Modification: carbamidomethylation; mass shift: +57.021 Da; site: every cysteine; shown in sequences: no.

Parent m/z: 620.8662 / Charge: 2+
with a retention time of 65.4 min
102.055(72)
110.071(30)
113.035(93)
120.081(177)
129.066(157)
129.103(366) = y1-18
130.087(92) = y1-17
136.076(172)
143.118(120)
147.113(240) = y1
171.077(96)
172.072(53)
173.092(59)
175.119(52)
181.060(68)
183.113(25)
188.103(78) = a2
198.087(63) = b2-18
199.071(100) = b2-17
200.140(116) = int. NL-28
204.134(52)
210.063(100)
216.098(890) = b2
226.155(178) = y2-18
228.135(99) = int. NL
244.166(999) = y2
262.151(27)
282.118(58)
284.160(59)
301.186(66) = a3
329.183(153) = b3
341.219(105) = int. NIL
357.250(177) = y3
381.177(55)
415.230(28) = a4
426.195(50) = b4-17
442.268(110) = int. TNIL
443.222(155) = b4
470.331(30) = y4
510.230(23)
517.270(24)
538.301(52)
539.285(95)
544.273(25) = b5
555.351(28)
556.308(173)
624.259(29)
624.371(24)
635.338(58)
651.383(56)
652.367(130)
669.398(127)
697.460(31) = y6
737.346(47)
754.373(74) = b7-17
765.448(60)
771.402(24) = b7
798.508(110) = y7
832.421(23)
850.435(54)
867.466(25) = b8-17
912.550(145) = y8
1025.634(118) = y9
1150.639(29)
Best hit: TNLNTNILIPK, probability 99%
PTMs: none
Chemical formula: C55H97N15O17
Theoretical neutral mass: 1239.7187 Da
Precursor mass error: -0.7 ppm
Share of listed intensity explained: 64%
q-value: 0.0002
Taxon: Clostridioides difficile
Neutral mass: 1239.718 Da

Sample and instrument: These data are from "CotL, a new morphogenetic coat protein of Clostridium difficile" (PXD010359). The origin of the sample is Clostridioides difficile 630. The sample: strain: 630; material: spores; extract: total spore proteins, urea 8 M. For digestion, trypsin was used. Instrument: Q Exactive HF, HCD.